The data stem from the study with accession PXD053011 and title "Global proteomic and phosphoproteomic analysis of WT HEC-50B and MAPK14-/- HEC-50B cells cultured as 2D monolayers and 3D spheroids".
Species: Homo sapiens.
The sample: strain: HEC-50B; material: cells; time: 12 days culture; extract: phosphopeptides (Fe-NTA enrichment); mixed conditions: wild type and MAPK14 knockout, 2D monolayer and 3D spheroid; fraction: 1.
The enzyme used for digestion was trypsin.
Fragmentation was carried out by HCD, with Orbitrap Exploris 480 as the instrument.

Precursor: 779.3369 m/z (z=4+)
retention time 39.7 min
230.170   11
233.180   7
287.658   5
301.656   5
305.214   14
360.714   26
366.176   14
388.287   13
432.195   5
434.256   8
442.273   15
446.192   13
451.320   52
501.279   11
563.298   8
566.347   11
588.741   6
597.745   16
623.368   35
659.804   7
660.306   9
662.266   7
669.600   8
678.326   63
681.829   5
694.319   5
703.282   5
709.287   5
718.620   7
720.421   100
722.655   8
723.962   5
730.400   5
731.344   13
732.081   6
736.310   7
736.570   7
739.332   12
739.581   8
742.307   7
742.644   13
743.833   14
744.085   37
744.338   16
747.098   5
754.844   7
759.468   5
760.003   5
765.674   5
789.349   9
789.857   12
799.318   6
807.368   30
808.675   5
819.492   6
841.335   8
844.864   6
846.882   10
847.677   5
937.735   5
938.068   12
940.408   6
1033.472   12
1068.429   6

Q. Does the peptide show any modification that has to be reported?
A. Yes, the peptide bears a TMTpro tag on the N-terminus, carbamidomethylation on C2, carbamidomethylation on C4, carbamidomethylation on C18 and a TMTpro tag on K20.

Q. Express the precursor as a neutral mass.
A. That works out to 3113.318 Da: (m/z − 1.00728) × 4.

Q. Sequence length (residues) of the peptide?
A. 20 residues.

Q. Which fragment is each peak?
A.
451.320: y1+
501.279: y5++
681.829: y8++
789.857: y10++
846.882: y11++
442.273: b1+
301.656: b2++
731.344: b3+
366.176: b3++
446.192: b4++
597.745: b7++
662.266: b8++
588.741: b7-H2O++
305.214: intact tag

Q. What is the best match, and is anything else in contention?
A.
* [+304.2071]-HC[+57.0215]EC[+57.0215]STDEVNSEDMDAYC[+57.0215]RK[+304.2071] | 90%

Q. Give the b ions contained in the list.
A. b1, b2, b3, b4, b7 and b8.

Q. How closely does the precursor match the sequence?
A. The expected m/z is 779.3434, making the error -8.3 ppm.